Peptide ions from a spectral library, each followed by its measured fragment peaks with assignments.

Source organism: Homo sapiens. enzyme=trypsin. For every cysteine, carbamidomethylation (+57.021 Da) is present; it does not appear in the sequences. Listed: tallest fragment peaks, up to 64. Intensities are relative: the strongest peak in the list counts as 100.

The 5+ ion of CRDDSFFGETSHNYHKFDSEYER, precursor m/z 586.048
205.098 12
207.114 6
210.025 9
211.144 10
232.140 9
249.114 8
267.123 14
267.152 6
285.133 19
331.658 30
363.198 14
368.147 9
377.151 14
409.686 5
442.747 6
466.276 13
467.224 9 y3+
469.259 9
469.767 7
478.229 10 internal-KFDS
482.270 5
491.272 13
515.259 8
527.739 11
533.307 20
535.278 6
537.245 10 y8++
547.190 24 b4+
548.201 6
555.294 7
565.260 9
601.272 11
605.271 7
611.837 13
616.214 21 b5-H2O+
634.224 73 b5+
642.287 6
662.309 100
666.959 28 y16+++
683.299 25 y5+
684.369 8
715.978 20 y17+++
716.654 9
740.408 15
744.328 10 y11++
753.295 22 a6+
763.275 9 b6-H2O+
781.292 66 b6+
783.441 12
798.324 20 y6+
812.861 6 y12++
813.370 7 y12++ iso1
840.465 12
856.341 8
856.882 7
866.472 12
872.445 24
884.484 30
906.904 12 y14++
926.379 6
945.396 41 y7+
999.930 7 y16++
1073.476 14 y8+
1094.622 14
Assignment confidence: 99%

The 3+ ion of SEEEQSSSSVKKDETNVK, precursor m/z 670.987
147.113 15 y1+
154.050 19
171.076 22
186.124 19
189.087 93 a2+
199.071 6 b2-H2O+
213.088 5 internal-ET-H2O
217.082 100 b2+
231.097 12 internal-ET
240.099 5 internal-EQ-H2O
241.081 22 internal-EE-H2O
246.181 13 y2+
258.108 5 internal-EQ
259.092 20 internal-EE
273.156 19
310.105 6
328.113 13 b3-H2O+
346.124 25 b3+
347.229 10
369.140 9
457.159 5 b4-H2O+
461.272 7 y4+
462.249 5
475.171 7 b4+
529.759 6
538.763 12
541.314 18
547.771 6
574.319 5 y10++
587.287 9
588.299 5
590.314 11 y5+
592.959 14
605.837 7
617.833 8 y11++
636.309 5
652.352 7 y12-H2O++
653.315 6
661.351 74 y12++
662.364 13
687.335 5 y6-H2O+
695.860 7 y13-H2O++
696.352 5 y13-NH3++
704.867 58 y13++
751.377 5
759.891 10 y14-H2O++
760.385 27 y14-NH3++
768.897 34 y14++
791.463 5
808.469 40
809.470 76
815.425 7 y7-H2O+
815.896 6
816.409 8 y7-NH3+
824.415 16 y15-H2O++
833.423 61
888.933 25 y16-H2O++
897.939 81 y16++
961.530 11 y8+
962.511 5
993.489 5
1081.618 6
1193.601 5
1234.657 4 y11+
Assignment confidence: 99%

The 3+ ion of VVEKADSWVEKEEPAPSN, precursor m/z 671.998
141.102 3 internal-PA-CO
157.097 9 internal-PS-CO
159.092 6 imm. W
169.097 4 internal-PA
171.149 26 a2+
185.092 36 internal-PS
199.144 17 b2+
203.066 4 y2-NH3+
210.026 6
220.093 24 y2+
230.077 5
240.134 15 internal-EK-H2O
258.144 7 internal-EK
282.108 4
299.135 17 y3-H2O+
300.117 9 y3-NH3+
301.125 3
302.307 4
317.145 100 y3+
328.186 5 b3+
329.183 3 internal-EKA
387.189 3 internal-EKE
485.237 8 y5+
527.316 5 b5+
537.267 4
555.277 12
588.280 3
615.298 3
642.344 8 b6+
650.134 4
650.342 8
650.536 7
650.734 5
666.307 5
684.316 7
687.346 4
700.852 4 b12++
717.323 3
729.383 6 b7+
750.345 3
751.374 4
765.379 17 b13++
766.371 4
778.380 4
778.885 4
783.388 6
784.897 4
798.373 3
813.904 4 b14++
816.384 4
835.429 6
840.409 5 b15-H2O++
849.420 20 b15++
885.942 4
915.458 11 b8+
945.440 3
1000.445 4 y9+
1014.525 7 b9+
1056.498 3
1143.568 9 b10+
1242.568 4
1370.637 4
1499.685 5
1529.743 3 b13+
Assignment confidence: 99%